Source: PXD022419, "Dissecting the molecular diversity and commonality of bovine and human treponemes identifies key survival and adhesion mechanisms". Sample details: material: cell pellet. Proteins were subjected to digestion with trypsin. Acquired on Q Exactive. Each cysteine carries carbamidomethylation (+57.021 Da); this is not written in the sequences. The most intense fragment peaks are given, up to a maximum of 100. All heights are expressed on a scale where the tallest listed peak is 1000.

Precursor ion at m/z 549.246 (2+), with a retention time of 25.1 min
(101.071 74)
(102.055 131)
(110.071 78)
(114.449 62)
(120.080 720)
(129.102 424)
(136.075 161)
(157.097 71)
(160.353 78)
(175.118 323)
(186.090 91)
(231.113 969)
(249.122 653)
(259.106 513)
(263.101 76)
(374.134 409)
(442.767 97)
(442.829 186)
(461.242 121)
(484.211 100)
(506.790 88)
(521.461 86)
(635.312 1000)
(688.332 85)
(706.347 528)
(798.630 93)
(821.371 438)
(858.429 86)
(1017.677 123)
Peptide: EFDASSGTQR (almost certain, 99%)
Modified residues: none; Elemental formula: C44H68N14O19; Theoretical neutral mass: 1096.4785 Da; Intensity explained: 64%; Bond coverage: 5 of 9; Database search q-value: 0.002; Source protein: Ig-like domain-containing protein (HMPREF9195_01375, A0AA87TGB8); Protein positions: 369-378; Stretches of unproven order: E1-F2, G7-Q9
Assigned peaks: [(175.118, "y1+"), (461.242, "y4+"), (635.312, "y6+"), (706.347, "y7+"), (821.371, "y8+"), (688.332, "y7-H2O+"), (259.106, "b2-H2O+"), (374.134, "b3-H2O+"), (102.055, "a1+"), (249.122, "a2+"), (263.101, "internal FD"), (101.071, "immonium Q"), (120.080, "immonium F")]